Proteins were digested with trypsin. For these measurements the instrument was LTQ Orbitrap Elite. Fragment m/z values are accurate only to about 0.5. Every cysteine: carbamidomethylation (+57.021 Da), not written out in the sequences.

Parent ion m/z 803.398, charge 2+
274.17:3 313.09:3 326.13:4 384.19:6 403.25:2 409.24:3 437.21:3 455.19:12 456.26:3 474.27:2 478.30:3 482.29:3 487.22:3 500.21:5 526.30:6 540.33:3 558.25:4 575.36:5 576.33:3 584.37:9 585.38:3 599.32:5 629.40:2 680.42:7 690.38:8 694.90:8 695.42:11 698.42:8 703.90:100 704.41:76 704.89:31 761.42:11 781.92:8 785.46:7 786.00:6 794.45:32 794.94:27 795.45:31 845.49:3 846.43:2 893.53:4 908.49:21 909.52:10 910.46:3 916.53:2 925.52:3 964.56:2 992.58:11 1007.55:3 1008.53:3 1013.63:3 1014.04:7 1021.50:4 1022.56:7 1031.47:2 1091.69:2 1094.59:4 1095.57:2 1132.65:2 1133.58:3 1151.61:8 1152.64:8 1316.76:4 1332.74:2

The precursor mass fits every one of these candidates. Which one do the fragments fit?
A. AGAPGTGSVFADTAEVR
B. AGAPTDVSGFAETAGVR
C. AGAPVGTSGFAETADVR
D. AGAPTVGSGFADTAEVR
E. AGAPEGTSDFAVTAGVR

Best fit: A
Totals of matched b and y ions: 20 for A, 3 for B, 11 for C, 16 for D and 6 for E.

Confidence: 99%
Fragment assignments: 274.17 = y2, 326.13 = a5, 403.25 = y3, 437.21 = b6-H2O, 455.19 = b6, 474.27 = y4, 558.25 = y5-NH3, 575.36 = y5, 599.32 = b8, 680.42 = b9-H2O, 690.38 = y6, 694.90 = y14-H2O++, 698.42 = b9, 703.90 = y14++, 761.42 = y7, 794.45 = p-H2O++, 845.49 = b10, 846.43 = b10 iso1, 908.49 = y8, 909.52 = y8 iso1, 916.53 = b11, 1007.55 = y9, 1013.63 = b12-H2O, 1031.47 = b12, 1094.59 = y10, 1095.57 = y10 iso1, 1132.65 = b13, 1133.58 = y11-H2O, 1151.61 = y11, 1332.74 = b15